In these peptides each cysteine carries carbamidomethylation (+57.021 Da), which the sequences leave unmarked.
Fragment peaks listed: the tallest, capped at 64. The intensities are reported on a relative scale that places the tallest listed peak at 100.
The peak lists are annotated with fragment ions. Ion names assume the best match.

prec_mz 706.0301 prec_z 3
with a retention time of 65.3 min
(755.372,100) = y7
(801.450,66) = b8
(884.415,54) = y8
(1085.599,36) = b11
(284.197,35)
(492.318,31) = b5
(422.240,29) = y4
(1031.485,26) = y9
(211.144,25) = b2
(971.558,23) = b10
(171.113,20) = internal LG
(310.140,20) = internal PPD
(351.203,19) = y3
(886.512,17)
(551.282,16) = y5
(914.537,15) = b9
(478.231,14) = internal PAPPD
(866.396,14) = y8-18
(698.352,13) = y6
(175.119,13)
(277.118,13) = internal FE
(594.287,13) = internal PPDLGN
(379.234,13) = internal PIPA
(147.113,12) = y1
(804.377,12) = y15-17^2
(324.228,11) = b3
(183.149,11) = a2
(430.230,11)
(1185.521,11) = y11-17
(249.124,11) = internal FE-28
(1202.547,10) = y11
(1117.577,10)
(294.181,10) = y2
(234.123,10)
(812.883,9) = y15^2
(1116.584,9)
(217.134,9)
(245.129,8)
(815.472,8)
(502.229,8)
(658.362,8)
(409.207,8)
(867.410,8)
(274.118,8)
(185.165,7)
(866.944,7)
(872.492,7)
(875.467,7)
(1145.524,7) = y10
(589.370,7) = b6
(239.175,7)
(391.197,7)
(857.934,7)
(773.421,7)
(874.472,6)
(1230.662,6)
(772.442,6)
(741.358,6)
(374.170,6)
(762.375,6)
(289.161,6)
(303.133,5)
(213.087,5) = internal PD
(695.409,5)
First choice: IPIPAPPDLGNFEGFEAGFK (confidence 99%)
PTMs: none; Calculated mass: 2115.0677 Da; Intensity explained: 71%; Source protein: Light-dependent protochlorophyllide reductase (por, Q59987); Neutral mass: 2115.068 Da

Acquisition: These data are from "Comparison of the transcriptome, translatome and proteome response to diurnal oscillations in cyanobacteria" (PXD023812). In terms of species, the sample is from Synechocystis sp. PCC 6803 substr. GT-I. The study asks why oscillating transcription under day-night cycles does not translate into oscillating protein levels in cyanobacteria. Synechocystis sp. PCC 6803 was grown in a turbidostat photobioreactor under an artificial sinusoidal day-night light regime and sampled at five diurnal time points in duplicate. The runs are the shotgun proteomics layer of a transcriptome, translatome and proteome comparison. Recorded for this sample: strain: PCC 6803 substrain GT-I; material: cells; medium: BG-11; setting: turbidostat photobioreactor, artificial day-night light regime, 7% CO2. The proteins had been digested by trypsin. These are HCD spectra acquired on Q Exactive HF.